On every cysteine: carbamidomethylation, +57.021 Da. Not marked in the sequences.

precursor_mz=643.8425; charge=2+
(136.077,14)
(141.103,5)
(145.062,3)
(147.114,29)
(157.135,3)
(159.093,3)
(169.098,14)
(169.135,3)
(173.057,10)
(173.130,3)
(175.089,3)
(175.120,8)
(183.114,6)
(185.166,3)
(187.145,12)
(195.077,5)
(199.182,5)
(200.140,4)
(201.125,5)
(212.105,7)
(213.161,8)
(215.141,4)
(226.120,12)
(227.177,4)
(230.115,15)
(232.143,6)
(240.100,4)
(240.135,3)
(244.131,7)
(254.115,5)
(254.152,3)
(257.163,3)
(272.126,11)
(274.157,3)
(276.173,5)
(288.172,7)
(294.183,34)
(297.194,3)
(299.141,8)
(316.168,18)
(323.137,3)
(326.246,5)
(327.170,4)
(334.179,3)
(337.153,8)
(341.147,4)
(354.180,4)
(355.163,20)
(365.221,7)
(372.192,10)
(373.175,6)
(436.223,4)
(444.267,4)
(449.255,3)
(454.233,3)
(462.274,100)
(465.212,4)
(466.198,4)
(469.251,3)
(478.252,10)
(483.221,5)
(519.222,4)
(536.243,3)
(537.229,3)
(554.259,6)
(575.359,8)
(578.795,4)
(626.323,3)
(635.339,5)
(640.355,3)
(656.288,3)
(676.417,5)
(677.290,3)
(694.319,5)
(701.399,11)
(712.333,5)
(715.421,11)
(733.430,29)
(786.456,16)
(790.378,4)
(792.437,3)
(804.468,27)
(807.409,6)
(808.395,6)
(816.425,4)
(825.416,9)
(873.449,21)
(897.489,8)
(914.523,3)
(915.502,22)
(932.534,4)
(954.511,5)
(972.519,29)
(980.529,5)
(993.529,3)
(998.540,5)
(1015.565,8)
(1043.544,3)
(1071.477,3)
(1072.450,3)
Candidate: DGVT[-18.0106]QAGTLPAFK
Est. probability: 0.90
Modified residues: dehydration on T4
Molecular formula: C58H91N15O18
Calculated monoisotopic mass: 1285.6667 Da
Backbone bonds with an ion: 10 of 12
Residues whose order the peaks leave open: D1-G2, G7-T8
Marked peaks: 141.103 is int. PA-CO, 145.062 is a(2), 147.114 is y(1), 169.098 is int. PA, 173.057 is b(2), 183.114 is int. VT[-18.0106], 187.145 is int. TL-CO, 212.105 is int. T[-18.0106]Q, 215.141 is int. TL, 230.115 is int. AGT, 240.135 is int. GVT[-18.0106], 244.131 is a(3), 254.115 is b(3)-H2O, 272.126 is b(3), 276.173 is y(2)-H2O, 294.183 is y(2), 316.168 is int. PAF, 327.170 is a(4), 337.153 is b(4)-H2O, 355.163 is b(4), 365.221 is y(3), 444.267 is y(4)-H2O, 462.274 is y(4), 465.212 is b(5)-H2O, 466.198 is b(5)-NH3, 483.221 is b(5), 537.229 is b(6)-NH3, 554.259 is b(6), 575.359 is y(5), 694.319 is b(8)-H2O, 712.333 is b(8), 715.421 is y(7)-H2O, 733.430 is y(7), 786.456 is y(8)-H2O, 804.468 is y(8), 807.409 is b(9)-H2O, 808.395 is b(9)-NH3, 825.416 is b(9), 914.523 is y(9)-H2O, 915.502 is y(9)-NH3, 932.534 is y(9), 998.540 is y(10)-NH3, 1015.565 is y(10)

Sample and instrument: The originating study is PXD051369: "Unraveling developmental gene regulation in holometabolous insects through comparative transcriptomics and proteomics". Taxonomy: Bombyx mori. Sample details: material: whole animal; time: egg, freshly laid (white); stage: egg. The enzyme used for digestion was trypsin. Fragment spectra were generated by HCD and measured on Orbitrap Exploris 480.